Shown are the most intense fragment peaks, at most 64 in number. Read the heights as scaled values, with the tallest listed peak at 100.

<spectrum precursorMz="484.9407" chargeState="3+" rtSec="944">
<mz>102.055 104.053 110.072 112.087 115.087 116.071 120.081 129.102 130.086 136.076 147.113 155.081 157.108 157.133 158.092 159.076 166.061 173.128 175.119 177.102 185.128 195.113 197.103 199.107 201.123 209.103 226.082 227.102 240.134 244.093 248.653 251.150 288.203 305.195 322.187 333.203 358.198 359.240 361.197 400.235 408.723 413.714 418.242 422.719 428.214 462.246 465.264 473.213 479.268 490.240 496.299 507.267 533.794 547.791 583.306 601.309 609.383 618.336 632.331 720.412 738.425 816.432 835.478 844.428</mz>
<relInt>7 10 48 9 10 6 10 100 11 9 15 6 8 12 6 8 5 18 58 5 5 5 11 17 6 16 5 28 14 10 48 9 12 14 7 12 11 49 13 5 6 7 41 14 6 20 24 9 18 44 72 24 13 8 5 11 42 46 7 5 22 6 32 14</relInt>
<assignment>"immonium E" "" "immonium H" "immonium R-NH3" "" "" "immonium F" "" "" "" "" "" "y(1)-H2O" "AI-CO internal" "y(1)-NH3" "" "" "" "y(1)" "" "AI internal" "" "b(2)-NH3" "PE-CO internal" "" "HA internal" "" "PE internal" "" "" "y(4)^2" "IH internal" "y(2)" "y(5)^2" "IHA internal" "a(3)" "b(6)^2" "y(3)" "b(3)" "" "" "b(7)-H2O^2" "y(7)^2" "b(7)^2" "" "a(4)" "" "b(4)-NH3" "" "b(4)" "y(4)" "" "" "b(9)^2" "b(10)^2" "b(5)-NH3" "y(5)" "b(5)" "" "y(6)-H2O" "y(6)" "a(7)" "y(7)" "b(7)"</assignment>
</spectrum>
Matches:
1. RGFEKPEIHAIR | very strong, 99%
Modifications: none; Molecular formula: C65H105N21O17; Calculated monoisotopic mass: 1451.7997 Da; Precursor mass error: +0.4 ppm; From protein: Acyl-[acyl-carrier-protein]--UDP-N-acetylglucosamine O-acyltransferase (lpxA, B6EJW8); Residues: 205-216; Organism: Aliivibrio salmonicida; Precursor neutral mass: 1451.800 Da

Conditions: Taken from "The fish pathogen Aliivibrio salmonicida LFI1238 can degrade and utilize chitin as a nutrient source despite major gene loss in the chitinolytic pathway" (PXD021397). The specimen is from Aliivibrio salmonicida LFI1238. The sample: strain: LFI1238; medium: minimal medium with 1% beta-chitin as sole carbon source; time: mid-exponential phase. Digestion of the proteins employed trypsin. Instrument used: Q Exactive. Fragmentation used: HCD.